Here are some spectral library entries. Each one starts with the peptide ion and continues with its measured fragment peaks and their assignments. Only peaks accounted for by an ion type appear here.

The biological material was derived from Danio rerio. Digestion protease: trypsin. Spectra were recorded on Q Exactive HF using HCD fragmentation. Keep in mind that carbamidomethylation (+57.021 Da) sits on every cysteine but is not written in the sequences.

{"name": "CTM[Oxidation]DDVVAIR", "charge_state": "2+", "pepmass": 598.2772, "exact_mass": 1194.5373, "peaks": [[175.119, 46, "y1"], [234.091, 42, "a2"], [244.073, 13, "b2-H2O"], [262.087, 55, "b2"], [288.205, 10, "y2"], [359.241, 70, "y3"], [458.310, 43, "y4"], [557.377, 53, "y5"], [589.266, 21, "precursor-H2O 2+"], [639.180, 14, "b5"], [672.404, 49, "y6"], [787.433, 100, "y7"], [870.471, 68, "y8-CH4SO"], [934.469, 74, "y8"]]}
Confidence: 0.99

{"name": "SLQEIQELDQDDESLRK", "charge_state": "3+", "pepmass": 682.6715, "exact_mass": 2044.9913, "peaks": [[173.129, 100, "a2"], [201.123, 19, "b2"], [240.098, 7, "QE-H2O internal"], [242.150, 12, "LQ internal"], [258.109, 25, "QE internal"], [329.181, 14, "b3"], [371.190, 15, "LQE internal"], [440.214, 12, "b4-H2O"], [458.223, 14, "b4"], [503.329, 9, "y4"], [553.262, 10, "y9 2+"], [609.804, 14, "y10 2+"], [632.368, 12, "y5"], [665.305, 11, "y11-H2O 2+"], [674.322, 18, "y11 2+"], [729.343, 16, "y12-H2O 2+"], [729.842, 35, "y12-NH3 2+"], [738.353, 23, "y12 2+"], [747.395, 19, "y6"], [794.890, 30, "y13 2+"], [850.404, 8, "y14-H2O 2+"], [859.406, 32, "y14 2+"], [862.429, 12, "y7"], [914.439, 15, "y15-H2O 2+"], [914.941, 38, "y15-NH3 2+"], [923.443, 25, "y15 2+"], [990.478, 16, "y8"], [1105.521, 22, "y9"], [1218.594, 15, "y10"], [1347.644, 11, "y11"]]}
Confidence: 0.99